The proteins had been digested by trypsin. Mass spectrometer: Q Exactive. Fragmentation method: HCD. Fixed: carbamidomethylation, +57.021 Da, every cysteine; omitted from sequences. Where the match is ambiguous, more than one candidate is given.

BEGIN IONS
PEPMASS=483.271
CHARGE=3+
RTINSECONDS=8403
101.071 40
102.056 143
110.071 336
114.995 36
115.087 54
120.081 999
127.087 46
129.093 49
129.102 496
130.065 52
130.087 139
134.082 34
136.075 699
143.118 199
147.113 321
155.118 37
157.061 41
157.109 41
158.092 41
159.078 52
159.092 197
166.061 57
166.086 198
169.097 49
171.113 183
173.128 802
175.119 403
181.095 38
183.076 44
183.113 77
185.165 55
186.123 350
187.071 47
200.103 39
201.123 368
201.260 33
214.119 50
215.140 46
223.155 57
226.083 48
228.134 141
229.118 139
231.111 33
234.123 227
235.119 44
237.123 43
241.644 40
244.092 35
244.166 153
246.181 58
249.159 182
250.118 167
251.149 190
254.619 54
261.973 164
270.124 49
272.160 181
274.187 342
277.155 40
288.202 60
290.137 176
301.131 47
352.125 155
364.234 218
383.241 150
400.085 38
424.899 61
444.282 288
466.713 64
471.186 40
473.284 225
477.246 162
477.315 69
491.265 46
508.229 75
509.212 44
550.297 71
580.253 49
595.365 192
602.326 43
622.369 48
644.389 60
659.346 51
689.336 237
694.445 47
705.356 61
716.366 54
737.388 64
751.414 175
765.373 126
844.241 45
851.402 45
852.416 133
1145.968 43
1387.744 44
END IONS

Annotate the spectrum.
175.12 = y1 | 274.19 = y2 | 473.28 = y4 | 602.33 = y5 | 659.35 = y6 | 716.37 = y7 | 251.15 = b2 | 364.23 = b3 | 477.32 = b4 | 157.11 = y1-H2O | 158.09 = y1-NH3 | 477.25 = y10-H2O++ | 223.16 = a2 | 101.07 = immonium Q | 102.06 = immonium E | 110.07 = immonium H

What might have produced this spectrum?
IHILPGTGGEAQVR - 99%

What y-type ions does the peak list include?
y1, y2, y4, y5, y6 and y7.